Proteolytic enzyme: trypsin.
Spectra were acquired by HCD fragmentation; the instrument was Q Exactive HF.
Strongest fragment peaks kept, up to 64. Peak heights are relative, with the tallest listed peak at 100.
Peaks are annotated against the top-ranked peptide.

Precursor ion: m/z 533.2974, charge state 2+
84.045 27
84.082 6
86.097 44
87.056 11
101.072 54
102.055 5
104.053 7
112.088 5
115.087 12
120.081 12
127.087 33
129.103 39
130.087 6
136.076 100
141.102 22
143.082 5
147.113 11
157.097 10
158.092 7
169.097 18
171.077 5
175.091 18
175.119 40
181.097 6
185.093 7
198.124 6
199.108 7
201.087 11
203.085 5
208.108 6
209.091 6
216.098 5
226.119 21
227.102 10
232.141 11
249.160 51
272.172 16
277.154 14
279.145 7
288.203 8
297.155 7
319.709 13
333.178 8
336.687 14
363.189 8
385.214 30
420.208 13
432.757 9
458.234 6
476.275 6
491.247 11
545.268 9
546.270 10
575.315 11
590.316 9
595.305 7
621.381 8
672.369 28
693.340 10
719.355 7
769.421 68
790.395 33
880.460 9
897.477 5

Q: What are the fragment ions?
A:
y1: 175.119
y5: 575.315
y6: 672.369
y6(2+): 336.687
y7: 769.421
y7(2+): 385.214
y8: 897.477
b2: 169.097
b3: 297.155
y1-17: 158.092
y8-17: 880.460
b3-18: 279.145
a2: 141.102
int. PPSVVD: 595.305
Q-17 immonium: 84.045
Q immonium: 101.072
R-17 immonium: 112.088

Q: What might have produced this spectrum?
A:
1. APQPPSVVDR | 90%